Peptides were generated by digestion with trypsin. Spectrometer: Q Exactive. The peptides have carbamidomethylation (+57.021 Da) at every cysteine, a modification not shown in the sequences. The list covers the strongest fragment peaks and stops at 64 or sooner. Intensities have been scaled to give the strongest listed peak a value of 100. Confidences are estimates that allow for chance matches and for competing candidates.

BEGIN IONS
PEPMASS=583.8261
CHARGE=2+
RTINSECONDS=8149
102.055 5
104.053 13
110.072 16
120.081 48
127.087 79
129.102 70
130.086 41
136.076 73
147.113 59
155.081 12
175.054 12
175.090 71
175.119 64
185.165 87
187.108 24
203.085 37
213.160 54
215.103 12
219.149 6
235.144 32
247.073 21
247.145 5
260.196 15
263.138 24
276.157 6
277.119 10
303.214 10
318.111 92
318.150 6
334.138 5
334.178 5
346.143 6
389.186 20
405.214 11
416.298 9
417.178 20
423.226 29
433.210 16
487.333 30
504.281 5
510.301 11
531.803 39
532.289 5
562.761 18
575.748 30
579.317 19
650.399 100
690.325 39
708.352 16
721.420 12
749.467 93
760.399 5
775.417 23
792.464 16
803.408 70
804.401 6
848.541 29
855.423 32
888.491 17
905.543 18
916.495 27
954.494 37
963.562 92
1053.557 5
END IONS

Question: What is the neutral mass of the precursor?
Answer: Taking the proton mass 1.00728 off the m/z and then multiplying by 2 gives 1165.638 Da.

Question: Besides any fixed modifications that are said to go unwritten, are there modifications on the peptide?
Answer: Negative.

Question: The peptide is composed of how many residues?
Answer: 10 residues in total.

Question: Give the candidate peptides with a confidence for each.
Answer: IVVFEGVFEK
Confidence in the match: confident, 99%
Competing matches: none in contention

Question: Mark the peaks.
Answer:
imm. E 102.055
imm. F 120.081
y1-H2O 129.102
y1-NH3 130.086
y1 147.113
a2 185.165
b2 213.160
y2 276.157
int. FEG 334.138
y3-H2O 405.214
y3 423.226
int. VFEG 433.210
y4-H2O 504.281
y5 579.317
y6 708.352
y7 855.423
y8 954.494
y9 1053.557